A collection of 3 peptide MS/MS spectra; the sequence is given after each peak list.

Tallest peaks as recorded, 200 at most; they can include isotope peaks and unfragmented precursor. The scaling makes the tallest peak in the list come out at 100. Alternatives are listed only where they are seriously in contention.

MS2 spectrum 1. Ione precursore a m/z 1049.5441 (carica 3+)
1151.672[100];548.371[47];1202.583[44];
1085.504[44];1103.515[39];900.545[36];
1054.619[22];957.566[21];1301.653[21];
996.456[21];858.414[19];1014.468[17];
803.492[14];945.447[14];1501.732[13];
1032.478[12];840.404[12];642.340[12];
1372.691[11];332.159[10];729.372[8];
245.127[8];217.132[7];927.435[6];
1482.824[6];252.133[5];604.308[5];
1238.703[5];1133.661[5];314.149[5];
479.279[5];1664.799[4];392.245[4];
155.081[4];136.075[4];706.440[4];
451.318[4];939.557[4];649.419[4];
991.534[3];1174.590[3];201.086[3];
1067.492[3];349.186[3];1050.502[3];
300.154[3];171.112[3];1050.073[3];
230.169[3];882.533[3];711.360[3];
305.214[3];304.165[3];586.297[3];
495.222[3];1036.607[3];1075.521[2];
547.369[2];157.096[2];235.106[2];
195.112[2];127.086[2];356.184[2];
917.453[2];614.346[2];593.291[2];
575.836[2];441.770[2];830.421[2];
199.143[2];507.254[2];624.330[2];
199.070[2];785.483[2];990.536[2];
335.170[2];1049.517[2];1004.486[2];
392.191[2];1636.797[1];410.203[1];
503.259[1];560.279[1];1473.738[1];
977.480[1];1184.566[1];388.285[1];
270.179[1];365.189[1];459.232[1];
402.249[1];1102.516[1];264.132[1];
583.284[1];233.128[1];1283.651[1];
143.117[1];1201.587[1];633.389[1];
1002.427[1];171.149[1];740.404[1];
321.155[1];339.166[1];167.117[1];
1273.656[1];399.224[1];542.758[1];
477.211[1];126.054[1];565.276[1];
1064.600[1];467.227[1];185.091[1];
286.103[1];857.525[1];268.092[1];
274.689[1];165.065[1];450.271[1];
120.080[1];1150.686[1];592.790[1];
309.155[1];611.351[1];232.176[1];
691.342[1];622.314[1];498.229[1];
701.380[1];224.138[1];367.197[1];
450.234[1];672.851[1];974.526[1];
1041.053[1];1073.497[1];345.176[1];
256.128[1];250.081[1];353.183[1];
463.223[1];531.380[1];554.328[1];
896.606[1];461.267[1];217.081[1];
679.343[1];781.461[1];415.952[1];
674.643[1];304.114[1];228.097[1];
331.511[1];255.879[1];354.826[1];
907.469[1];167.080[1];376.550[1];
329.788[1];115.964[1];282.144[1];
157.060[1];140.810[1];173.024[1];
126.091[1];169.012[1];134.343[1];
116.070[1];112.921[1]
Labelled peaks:
451.318 y1 +K(+304.21)
548.371 y2 +P
274.689 y2^2+
649.419 y3 +T
706.440 y4 +G
803.492 y5 +P
402.249 y5^2+
900.545 y6 +P
957.566 y7 +G
1054.619 y8 +P
1151.672 y9 +P
1238.703 y10 +S
1482.824 y12 +PF
392.245 b1 +(+304.21)-S
479.279 b2 +S
642.340 b3 +Y
729.372 b4 +S
858.414 b5 +E
945.447 b6 +S
1032.478 b7 +S
1103.515 b8 +A
1202.583 b9 +V
1301.653 b10 +V
1372.691 b11 +A
1501.732 b12 +E
1664.799 b13 +Y
785.483 y5-18
882.533 y6-18
441.770 y6-18^2+
939.557 y7-18
1036.607 y8-18
1133.661 y9-18
461.267 b2-18
624.330 b3-18
711.360 b4-18
840.404 b5-18
927.435 b6-18
1014.468 b7-18
1085.504 b8-18
1184.566 b9-18
1283.651 b10-18
614.346 a3
701.380 a4
830.421 a5
917.453 a6
1004.486 a7
1075.521 a8
1174.590 a9
1273.656 a10
1473.738 a12
1636.797 a13
127.086 int(PG-28)
143.117 int(AV-28)
155.081 int(PG)
157.096 int(SP-28)
167.080 int(SP-18)
167.117 int(PP-28)
171.112 int(AV)
171.149 int(VV-28)
185.091 int(SP)
195.112 int(PP)
199.070 int(SE-18)
199.143 int(VV)
201.086 int(AE)
217.081 int(SE)
217.132 int(PF-28)
235.106 int(FS)
245.127 int(PF)
252.133 int(PPG)
256.128 int(PGT)
264.132 int(SPP-18)
270.179 int(AVV)
282.144 int(SPP)
286.103 int(SES-18)
300.154 int(VAE)
304.114 int(SES)
309.155 int(GPPG)
314.149 int(PFS-18)
332.159 int(PFS)
339.166 int(SPPG)
345.176 int(SSAV)
349.186 int(PPGP)
353.183 int(PPGT)
399.224 int(VVAE)
450.234 int(PPGTP)
495.222 int(YPFS)
503.259 int(PPGPPG)
507.254 int(PGPPGT)
583.284 int(PFSPPG)
120.080 immonium F
136.075 immonium Y
305.214 whole tag
Possible peptides:
#1 (+304.21)-SSYSESSAVVAEYPFSPPGPPGTPK(+304.21)	high, 99%

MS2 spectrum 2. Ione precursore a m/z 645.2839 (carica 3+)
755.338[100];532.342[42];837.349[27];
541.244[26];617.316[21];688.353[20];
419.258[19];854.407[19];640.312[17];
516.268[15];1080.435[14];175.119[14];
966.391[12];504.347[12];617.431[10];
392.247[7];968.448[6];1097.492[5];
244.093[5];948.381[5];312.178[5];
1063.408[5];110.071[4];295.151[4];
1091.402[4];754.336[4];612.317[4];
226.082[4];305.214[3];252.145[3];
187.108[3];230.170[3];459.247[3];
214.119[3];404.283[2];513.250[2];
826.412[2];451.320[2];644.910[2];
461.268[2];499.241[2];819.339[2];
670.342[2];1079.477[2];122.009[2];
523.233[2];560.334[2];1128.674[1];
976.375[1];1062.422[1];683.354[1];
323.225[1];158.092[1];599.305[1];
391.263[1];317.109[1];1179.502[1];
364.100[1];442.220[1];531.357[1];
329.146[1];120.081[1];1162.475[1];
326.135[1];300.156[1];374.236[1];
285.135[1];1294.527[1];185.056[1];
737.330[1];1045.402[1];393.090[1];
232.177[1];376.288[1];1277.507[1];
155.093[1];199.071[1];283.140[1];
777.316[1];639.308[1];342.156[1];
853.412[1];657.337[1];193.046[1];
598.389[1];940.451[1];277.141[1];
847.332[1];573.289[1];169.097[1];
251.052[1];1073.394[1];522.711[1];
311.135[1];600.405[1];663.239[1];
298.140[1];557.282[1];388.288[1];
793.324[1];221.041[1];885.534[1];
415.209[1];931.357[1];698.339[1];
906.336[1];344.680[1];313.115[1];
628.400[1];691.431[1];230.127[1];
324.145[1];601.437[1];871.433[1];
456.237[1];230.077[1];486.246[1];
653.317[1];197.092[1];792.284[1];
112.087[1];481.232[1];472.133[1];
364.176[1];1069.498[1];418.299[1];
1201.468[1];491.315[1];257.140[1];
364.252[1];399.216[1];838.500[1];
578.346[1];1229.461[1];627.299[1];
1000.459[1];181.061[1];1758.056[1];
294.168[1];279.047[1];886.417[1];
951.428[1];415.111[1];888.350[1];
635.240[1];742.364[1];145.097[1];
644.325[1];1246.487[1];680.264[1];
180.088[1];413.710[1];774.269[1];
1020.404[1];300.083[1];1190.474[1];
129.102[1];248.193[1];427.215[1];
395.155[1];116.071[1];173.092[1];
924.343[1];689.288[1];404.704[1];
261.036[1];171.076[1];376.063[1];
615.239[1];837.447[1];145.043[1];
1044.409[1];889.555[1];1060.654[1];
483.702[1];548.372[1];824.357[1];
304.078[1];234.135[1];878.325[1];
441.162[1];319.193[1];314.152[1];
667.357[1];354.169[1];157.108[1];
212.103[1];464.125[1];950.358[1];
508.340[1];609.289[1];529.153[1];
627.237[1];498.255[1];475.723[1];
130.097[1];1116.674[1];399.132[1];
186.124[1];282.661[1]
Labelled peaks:
175.119 y1 +R
312.178 y2 +H
459.247 y3 +F
230.127 y3^2+
516.268 y4 +G
617.316 y5 +T
688.353 y6 +A
344.680 y6^2+
837.349 y7 +C[+45.9877]
966.391 y8 +E
483.702 y8^2+
1080.435 y9 +N
1179.502 y10 +V
1294.527 y11 +D
392.247 b1 +[+304.2071]-S
541.244 b2 +C[+45.9877]
640.312 b3 +V
755.338 b4 +D
854.407 b5 +V
968.448 b6 +N
1097.492 b7 +E
1246.487 b8 +C[+45.9877]
157.108 y1-18
158.092 y1-17
294.168 y2-18
295.151 y2-17
442.220 y3-17
498.255 y4-18
499.241 y4-17
599.305 y5-18
300.156 y5-18^2+
670.342 y6-18
819.339 y7-18
948.381 y8-18
1062.422 y9-18
1063.408 y9-17
1162.475 y10-17
1277.507 y11-17
523.233 b2-18
737.330 b4-18
951.428 b6-17
1079.477 b7-18
1229.461 b8-17
364.252 a1
513.250 a2
612.317 a3
826.412 a5
940.451 a6
1069.498 a7
145.097 int(AT-28)
173.092 int(AT)
186.124 int(VN-28)
193.046 int(C[+45.9877]A-28)
214.119 int(VN)
221.041 int(C[+45.9877]A)
226.082 int(NE-18)
244.093 int(NE)
251.052 int(EC[+45.9877]-28)
257.140 int(FH-28)
261.036 int(EC[+45.9877]-18)
279.047 int(EC[+45.9877])
285.135 int(FH)
329.146 int(DVN)
342.156 int(GFH)
364.100 int(C[+45.9877]VD)
393.090 int(NEC[+45.9877])
464.125 int(NEC[+45.9877]A)
110.071 immonium H
112.087 immonium R-17
120.081 immonium F
305.214 whole tag
Possible peptides:
#1 [+304.2071]-SC[+45.9877]VDVNEC[+45.9877]ATGFHR	fairly high, 90%

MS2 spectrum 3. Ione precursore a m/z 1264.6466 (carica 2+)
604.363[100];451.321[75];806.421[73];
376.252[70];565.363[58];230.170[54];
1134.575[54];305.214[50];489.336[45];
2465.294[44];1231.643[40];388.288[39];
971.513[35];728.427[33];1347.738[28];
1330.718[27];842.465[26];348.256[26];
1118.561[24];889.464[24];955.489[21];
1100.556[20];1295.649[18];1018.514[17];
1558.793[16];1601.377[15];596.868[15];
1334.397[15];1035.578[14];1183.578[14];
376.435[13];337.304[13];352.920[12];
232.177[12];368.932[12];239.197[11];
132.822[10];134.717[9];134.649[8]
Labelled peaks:
451.321 y1 +K(+304.21)
565.363 y2 +N
728.427 y3 +Y
842.465 y4 +N
971.513 y5 +E
1134.575 y6 +Y
376.252 b1 +(+304.21)-A
489.336 b2 +L
604.363 b3 +D
806.421 b5 +SD
1295.649 b9
889.464 b6-64
1118.561 b8-64
1231.643 b9-64
1330.718 b10-64
348.256 a1
305.214 whole tag
Possible peptides:
#1 (+304.21)-ALDSDM(+15.99)QTLVYENYNK(+304.21)	high, 99%

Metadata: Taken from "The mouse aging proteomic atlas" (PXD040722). The specimen is from Mus musculus. Digestion enzyme: trypsin. Instrument | Orbitrap Fusion Lumos.